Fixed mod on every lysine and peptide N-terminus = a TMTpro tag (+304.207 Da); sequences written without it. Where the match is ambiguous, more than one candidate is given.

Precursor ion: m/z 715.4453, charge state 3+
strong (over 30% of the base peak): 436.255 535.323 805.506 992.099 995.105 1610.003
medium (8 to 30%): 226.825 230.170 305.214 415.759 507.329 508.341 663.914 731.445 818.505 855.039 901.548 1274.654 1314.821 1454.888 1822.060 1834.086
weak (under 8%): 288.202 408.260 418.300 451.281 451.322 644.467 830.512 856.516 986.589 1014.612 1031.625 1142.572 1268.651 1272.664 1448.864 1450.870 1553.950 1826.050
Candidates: {"MVPVVALVGRPNVGK": 0.99}
PTMs: only the fixed ones
Chemical formula: C85[13C]14H172N22[15N]4O23S
Precursor mass error: -0.9 ppm
Matched intensity: 48%
Order not shown by the fragments: P3-V4, L7-V8, G9-R10, P11-V13
Fragment annotation:
451.32  y1
508.34  y2
818.51  y5
1031.63  y7
1314.82  y10
1610.00  y13
805.51  y13^2
855.04  y14^2
436.26  b1
535.32  b2
731.45  b4
830.51  b5
901.55  b6
663.91  b10^2
408.26  a1
507.33  a2
305.21  intact tag

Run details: The proteins were cleaved with trypsin. Instrument = Orbitrap Fusion Lumos.